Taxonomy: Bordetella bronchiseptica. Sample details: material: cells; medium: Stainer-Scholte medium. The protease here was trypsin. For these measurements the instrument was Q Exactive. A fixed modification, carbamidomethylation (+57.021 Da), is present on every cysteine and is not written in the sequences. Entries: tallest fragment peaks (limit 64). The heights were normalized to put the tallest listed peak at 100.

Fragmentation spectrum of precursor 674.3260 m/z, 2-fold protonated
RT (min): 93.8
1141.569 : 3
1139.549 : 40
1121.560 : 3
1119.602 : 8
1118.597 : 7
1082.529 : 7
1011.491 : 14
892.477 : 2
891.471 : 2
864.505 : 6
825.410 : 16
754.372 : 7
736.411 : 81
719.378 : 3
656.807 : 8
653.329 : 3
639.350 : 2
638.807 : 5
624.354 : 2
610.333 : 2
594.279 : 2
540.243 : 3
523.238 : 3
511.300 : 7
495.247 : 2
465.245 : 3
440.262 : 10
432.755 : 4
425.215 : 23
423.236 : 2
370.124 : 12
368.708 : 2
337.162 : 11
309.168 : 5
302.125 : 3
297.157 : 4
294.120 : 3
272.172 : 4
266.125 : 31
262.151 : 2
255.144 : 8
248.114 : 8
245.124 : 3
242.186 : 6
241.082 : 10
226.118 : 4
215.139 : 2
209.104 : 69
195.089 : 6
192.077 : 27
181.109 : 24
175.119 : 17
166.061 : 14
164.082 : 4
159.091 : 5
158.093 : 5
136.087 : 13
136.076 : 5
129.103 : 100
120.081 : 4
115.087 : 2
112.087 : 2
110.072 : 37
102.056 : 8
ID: AHGAWATIDYSR, 99%
Formula: C60H86N18O18
Matched intensity: 48%
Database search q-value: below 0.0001
Source protein: Oxidoreductase, zinc-binding dehydrogenase family protein (L490_1684, A0ABR4RC51)
Protein positions: 186-197
Observed mass: 1346.637 Da
Order not shown by the fragments: none
Fragment matches:
1141.569 : 3 <none>
1139.549 : 40 <y10>
1121.560 : 3 <none>
1119.602 : 8 <none>
1118.597 : 7 <none>
1082.529 : 7 <y9>
1011.491 : 14 <y8>
892.477 : 2 <none>
891.471 : 2 <none>
864.505 : 6 <none>
825.410 : 16 <y7>
754.372 : 7 <y6>
736.411 : 81 <none>
719.378 : 3 <none>
656.807 : 8 <none>
653.329 : 3 <y5>
639.350 : 2 <none>
638.807 : 5 <y11^2+>
624.354 : 2 <none>
610.333 : 2 <none>
594.279 : 2 <b6>
540.243 : 3 <y4>
523.238 : 3 <b5>
511.300 : 7 <none>
495.247 : 2 <a5>
465.245 : 3 <none>
440.262 : 10 <none>
432.755 : 4 <none>
425.215 : 23 <y3>
423.236 : 2 <none>
370.124 : 12 <none>
368.708 : 2 <none>
337.162 : 11 <b4>
309.168 : 5 <a4>
302.125 : 3 <none>
297.157 : 4 <none>
294.120 : 3 <none>
272.172 : 4 <none>
266.125 : 31 <b3>
262.151 : 2 <y2>
255.144 : 8 <none>
248.114 : 8 <b3-H2O>
245.124 : 3 <y2-NH3>
242.186 : 6 <none>
241.082 : 10 <none>
226.118 : 4 <none>
215.139 : 2 <internal-TI>
209.104 : 69 <b2>
195.089 : 6 <internal-HG>
192.077 : 27 <none>
181.109 : 24 <a2>
175.119 : 17 <y1>
166.061 : 14 <none>
164.082 : 4 <none>
159.091 : 5 <imm(W)>
158.093 : 5 <y1-NH3>
136.087 : 13 <none>
136.076 : 5 <imm(Y)>
129.103 : 100 <none>
120.081 : 4 <none>
115.087 : 2 <none>
112.087 : 2 <imm(R-NH3)>
110.072 : 37 <imm(H)>
102.056 : 8 <none>